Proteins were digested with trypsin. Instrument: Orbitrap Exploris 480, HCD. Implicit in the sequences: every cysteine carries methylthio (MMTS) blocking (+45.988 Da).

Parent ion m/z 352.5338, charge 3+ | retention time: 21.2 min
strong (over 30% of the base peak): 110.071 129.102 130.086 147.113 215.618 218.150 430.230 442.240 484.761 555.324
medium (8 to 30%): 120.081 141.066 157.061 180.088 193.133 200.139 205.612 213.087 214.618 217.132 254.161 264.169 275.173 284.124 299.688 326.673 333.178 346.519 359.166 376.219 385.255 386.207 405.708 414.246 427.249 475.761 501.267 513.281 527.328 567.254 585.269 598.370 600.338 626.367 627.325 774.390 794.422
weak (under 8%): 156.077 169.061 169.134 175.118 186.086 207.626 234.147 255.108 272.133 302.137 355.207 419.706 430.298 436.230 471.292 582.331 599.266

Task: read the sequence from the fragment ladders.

A neutral mass of 1054.580 Da follows from the precursor at m/z 352.5338 with charge 3+.

From the C-terminus, the y series, with water plus one proton (19.018) as its origin:
y1 147.113: +128.095 = K
y2 218.150: +71.037 = A
y3 333.178: +115.028 = D
y4 430.230: +97.052 = P
y5 501.267: +71.037 = A
Gap between the last y ion and the whole peptide (MH+): 554.32 = an open gap

Reading the b ions from the N-terminus, with a proton (1.007) as the start:
b ion 442.240: +441.233 = an open gap
b ion 555.324: +113.084 = L/I
b ion 626.367: +71.043 = A

These singly charged ions give only part of the sequence: <441.233>LAPDAK. Each L may be isoleucine.

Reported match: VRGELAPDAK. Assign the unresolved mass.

441.233 Da is VRGE, whose residues add up to 441.234.
Whole peptide: calculated 1054.577 Da, measured 1054.580.

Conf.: 0.99
Annotated peaks:
120.081 → b2-NH3++
129.102 → y1-H2O
130.086 → y1-NH3
147.113 → y1
200.139 → y2-H2O
213.087 → PD internal
215.618 → y4++
218.150 → y2
284.124 → APD internal
333.178 → y3
414.246 → a4
430.230 → y4
442.240 → b4
501.267 → y5
527.328 → a5
555.324 → b5
598.370 → a6
626.367 → b6